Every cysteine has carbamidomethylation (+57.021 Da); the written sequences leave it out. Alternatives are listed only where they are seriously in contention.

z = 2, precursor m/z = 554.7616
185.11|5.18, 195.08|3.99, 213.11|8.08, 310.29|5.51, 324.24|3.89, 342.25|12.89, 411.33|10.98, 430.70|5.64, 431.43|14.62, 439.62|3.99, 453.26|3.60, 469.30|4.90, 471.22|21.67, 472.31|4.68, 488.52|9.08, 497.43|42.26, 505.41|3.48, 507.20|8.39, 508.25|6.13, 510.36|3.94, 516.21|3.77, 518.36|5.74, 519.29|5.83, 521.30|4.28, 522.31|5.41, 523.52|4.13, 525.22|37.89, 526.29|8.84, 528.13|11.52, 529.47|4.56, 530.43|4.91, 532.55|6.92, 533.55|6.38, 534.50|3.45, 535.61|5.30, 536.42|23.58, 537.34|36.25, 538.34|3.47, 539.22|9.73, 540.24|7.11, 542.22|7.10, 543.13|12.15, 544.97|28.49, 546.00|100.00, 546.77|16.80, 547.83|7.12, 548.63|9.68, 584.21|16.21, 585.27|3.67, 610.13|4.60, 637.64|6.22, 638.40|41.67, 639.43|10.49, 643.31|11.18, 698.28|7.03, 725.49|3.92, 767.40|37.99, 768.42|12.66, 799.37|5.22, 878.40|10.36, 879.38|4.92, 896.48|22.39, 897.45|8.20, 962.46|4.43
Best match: DPEELNTYK (firm, 99%)
Modified residues: none
Monoisotopic mass: 1107.5084 Da
Backbone bonds with an ion: 8 of 8
Protein's organism: Borreliella burgdorferi
Precursor neutral mass: 1107.509 Da
Fragment matches:
m/z 310.29: y2
m/z 411.33: y3
m/z 525.22: y4
m/z 638.40: y5
m/z 767.40: y6
m/z 896.48: y7
m/z 497.43: y8++
m/z 213.11: b2
m/z 342.25: b3
m/z 471.22: b4
m/z 584.21: b5
m/z 698.28: b6
m/z 799.37: b7
m/z 962.46: b8
m/z 507.20: y4-H2O
m/z 878.40: y7-H2O
m/z 488.52: y8-H2O++
m/z 195.08: b2-H2O
m/z 324.24: b3-H2O
m/z 453.26: b4-H2O
m/z 185.11: a2
m/z 546.00: prec-H2O++
m/z 472.31: b4 iso1
m/z 526.29: y4 iso1
m/z 585.27: b5 iso1
m/z 639.43: y5 iso1
m/z 768.42: y6 iso1
m/z 897.45: y7 iso1

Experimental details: Material from Borreliella burgdorferi was analysed. The sample: run type: fraction series; strain: B31-5A4; material: cell lysate; medium: BSK-II medium; extract: glycerol gradient 10-40% fraction; fraction: fraction 1. Digestion enzyme: trypsin. Setup: LTQ Orbitrap Velos, CID. Fragment masses are of low resolution, good to about 0.5 m/z.